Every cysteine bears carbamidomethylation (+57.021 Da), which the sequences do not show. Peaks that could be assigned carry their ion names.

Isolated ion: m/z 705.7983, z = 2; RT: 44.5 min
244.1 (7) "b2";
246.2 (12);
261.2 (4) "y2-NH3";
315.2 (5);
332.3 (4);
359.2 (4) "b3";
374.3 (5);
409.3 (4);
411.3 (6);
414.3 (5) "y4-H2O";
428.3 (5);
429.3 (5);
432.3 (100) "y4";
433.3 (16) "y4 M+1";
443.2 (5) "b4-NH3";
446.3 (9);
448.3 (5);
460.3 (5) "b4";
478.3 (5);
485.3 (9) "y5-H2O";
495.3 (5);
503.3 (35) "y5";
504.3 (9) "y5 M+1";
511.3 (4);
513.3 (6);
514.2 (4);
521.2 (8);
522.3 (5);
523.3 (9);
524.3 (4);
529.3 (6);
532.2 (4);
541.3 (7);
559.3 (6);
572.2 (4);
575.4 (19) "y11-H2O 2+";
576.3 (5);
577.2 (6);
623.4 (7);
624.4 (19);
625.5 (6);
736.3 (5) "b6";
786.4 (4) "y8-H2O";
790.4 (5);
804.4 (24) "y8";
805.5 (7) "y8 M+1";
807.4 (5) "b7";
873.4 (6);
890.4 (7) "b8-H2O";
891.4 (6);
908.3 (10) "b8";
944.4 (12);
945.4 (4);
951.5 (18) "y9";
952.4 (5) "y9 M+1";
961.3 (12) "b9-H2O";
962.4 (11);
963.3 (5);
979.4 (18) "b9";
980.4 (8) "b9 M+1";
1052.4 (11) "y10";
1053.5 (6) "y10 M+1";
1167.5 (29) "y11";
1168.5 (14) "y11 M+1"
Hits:
1. NEDTM[+15.9949]EATAPGMK, 0.99
PTMs: oxidation on M5
Elemental formula: C55H91N15O24S2
Precursor error: +1.3 ppm
Organism: Bdellovibrio bacteriovorus
Residues the ladder does not order: N1-E2, P10-K13

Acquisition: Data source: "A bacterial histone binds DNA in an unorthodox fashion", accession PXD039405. Sample details: organism: Bdellovibrio bacteriovorus; material: cells; extract: sucrose gradient top fraction (soluble cytosolic proteins); method: LTQ Orbitrap Velos, CID, 120 min stepped gradient. For digestion, trypsin was used. Fragmentation method: CID. Expect fragment mass errors of up to 0.5 m/z.